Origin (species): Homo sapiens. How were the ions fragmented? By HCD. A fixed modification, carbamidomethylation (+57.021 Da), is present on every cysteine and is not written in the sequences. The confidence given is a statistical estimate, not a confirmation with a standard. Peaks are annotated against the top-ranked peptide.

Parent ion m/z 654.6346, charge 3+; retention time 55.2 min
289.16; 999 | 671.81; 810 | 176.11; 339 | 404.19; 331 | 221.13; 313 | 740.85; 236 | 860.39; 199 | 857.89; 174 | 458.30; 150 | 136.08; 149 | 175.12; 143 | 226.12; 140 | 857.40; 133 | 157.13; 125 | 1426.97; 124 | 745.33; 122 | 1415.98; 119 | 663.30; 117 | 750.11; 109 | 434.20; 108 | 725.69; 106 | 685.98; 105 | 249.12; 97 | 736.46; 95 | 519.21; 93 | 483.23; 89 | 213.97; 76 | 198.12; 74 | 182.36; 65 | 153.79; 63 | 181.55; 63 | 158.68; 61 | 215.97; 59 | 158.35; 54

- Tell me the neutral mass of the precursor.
  That works out to 1960.882 Da: (m/z − 1.00728) × 3.

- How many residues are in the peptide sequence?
  Peptide length = 16 residues.

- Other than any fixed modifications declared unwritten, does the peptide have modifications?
  Modified: yes (deamidation on N14).

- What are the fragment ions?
  175.12 = y_1, 289.16 = y_2, 404.19 = y_3, 519.21 = y_4, 860.39 = y_7, 671.81 = y_11^2, 857.40 = y_14^2, 249.12 = b_2, 483.23 = b_4, 745.33 = y_6-18, 663.30 = y_11-17^2, 221.13 = a_2, 857.89 = y_14^2 iso1

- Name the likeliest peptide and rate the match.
  FTFSHPNRDPMIDN(deam)NR
Confidence in the match: high

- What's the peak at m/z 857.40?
  The peak at m/z 857.40 is y_14^2: the last 14 residues (FSHPNRDPMIDNNR), charge 2+.